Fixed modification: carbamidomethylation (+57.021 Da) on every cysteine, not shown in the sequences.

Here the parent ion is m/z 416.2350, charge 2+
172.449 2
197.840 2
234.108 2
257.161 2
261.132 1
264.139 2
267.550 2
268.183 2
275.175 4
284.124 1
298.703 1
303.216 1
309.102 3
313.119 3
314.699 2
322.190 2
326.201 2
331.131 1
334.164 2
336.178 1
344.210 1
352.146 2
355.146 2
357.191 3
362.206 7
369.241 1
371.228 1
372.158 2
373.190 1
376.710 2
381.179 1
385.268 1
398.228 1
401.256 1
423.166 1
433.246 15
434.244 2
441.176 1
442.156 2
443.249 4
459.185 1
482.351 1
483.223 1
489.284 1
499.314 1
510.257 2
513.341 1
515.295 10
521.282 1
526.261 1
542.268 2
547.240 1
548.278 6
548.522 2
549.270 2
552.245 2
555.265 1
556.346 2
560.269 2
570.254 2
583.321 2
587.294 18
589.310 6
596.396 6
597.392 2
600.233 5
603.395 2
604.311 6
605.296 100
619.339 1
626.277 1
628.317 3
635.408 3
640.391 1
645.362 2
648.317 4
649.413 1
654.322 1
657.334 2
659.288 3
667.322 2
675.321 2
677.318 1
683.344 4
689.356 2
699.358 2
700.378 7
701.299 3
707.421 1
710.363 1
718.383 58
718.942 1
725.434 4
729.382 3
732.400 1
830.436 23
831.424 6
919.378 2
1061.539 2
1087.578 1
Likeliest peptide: LLGDASQK - 99%
Modifications: none | Chemical formula: C35H62N10O13 | Share of listed intensity explained: 46% | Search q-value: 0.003 | Protein's organism: Mus musculus | Order not shown by the fragments: Q7-K8
Explained peaks: {"275.175": "y2", "362.206": "y3", "433.246": "y4", "548.278": "y5", "605.296": "y6", "718.383": "y7", "700.378": "y7-H2O", "331.131": "internal GDAS"}

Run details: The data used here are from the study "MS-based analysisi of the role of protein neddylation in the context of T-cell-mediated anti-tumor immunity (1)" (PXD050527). Sample from Mus musculus. Experimental condition: extract: SDS-PAGE lane, in-gel tryptic digest. Enzyme used for proteolysis: trypsin. Spectrometer: timsTOF Pro.